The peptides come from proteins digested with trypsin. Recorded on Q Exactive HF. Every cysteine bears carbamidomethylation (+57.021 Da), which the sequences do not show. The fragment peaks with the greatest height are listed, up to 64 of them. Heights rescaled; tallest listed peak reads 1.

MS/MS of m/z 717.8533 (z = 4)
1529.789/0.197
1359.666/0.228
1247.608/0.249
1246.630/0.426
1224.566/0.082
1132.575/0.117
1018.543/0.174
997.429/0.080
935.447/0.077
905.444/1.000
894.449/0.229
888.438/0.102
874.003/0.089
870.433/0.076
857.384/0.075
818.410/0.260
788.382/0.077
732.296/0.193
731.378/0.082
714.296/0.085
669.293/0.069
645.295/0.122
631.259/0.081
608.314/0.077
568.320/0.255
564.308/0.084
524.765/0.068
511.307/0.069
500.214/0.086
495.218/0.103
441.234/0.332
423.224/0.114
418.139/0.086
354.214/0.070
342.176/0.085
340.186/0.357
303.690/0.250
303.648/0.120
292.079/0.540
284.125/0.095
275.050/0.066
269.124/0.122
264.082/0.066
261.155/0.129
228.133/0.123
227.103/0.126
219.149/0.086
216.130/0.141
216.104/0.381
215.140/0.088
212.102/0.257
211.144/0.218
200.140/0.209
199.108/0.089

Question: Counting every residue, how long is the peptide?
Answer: 26 residues in total.

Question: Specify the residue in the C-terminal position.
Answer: The residue is lysine (K).

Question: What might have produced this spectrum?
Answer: MCPIETPEGPNIGLINNLSSYGHLNK (high, 99%)

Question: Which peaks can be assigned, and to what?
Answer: 199.108 int. TP, 200.140 int. NI-CO, 211.144 int. PI, 212.102 int. PN, 227.103 int. PE, 228.133 int. NI, 261.155 y2+, 264.082 a2+, 269.124 int. GPN, 284.125 int. PEG, 292.079 b2+, 340.186 y9+++, 342.176 int. INN, 441.234 int. PIET, 495.218 int. PEGPN, 500.214 int. CPIE, 511.307 y4+, 568.320 y5+, 631.259 b5+, 714.296 b6-H2O+, 731.378 y6+, 732.296 b6+, 818.410 y7+, 888.438 y8-NH3+, 905.444 y8+, 997.429 b9-H2O+, 1018.543 y9+, 1132.575 y10+, 1246.630 y11+, 1529.789 y14+

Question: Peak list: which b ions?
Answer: b2, b5 and b6.

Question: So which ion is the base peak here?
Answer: m/z 905.444: y8+, the last 8 residues (SSYGHLNK), charge 1+.

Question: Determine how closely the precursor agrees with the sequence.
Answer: The expected m/z is 717.8559, making the error -3.7 ppm.

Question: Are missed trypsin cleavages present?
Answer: It has none.